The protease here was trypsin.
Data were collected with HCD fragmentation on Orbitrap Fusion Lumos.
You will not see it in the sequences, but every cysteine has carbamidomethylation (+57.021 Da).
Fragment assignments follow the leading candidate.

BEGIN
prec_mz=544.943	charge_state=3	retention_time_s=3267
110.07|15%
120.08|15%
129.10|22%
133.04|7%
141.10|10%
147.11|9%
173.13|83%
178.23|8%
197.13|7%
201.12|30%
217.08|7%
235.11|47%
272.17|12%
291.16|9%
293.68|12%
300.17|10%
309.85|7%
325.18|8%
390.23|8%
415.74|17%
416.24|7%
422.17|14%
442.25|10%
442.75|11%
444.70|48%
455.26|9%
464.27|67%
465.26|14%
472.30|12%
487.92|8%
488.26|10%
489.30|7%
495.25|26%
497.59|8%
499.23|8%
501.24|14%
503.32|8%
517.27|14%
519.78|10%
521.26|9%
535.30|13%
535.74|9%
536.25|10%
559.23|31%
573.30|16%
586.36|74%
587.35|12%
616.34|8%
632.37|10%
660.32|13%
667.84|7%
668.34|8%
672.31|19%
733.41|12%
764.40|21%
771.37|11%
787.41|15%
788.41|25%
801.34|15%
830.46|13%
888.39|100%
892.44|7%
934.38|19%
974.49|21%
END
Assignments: 147.11 y1, 291.16 y3, 390.23 y4, 489.30 y5, 586.36 y6, 293.68 y6^2+, 934.38 b8, 129.10 y1-H2O, 133.04 immonium C(cam)
Potential peptides:
- TPCTVTCNIPVVSGK (confidence 90%)
Mods: only the fixed ones
Elemental formula: C68H117N19O23S2
Monoisotopic mass: 1631.8011 Da
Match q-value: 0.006
Measured neutral mass: 1631.807 Da
Residues whose order the peaks leave open: T1-N8, S13-G14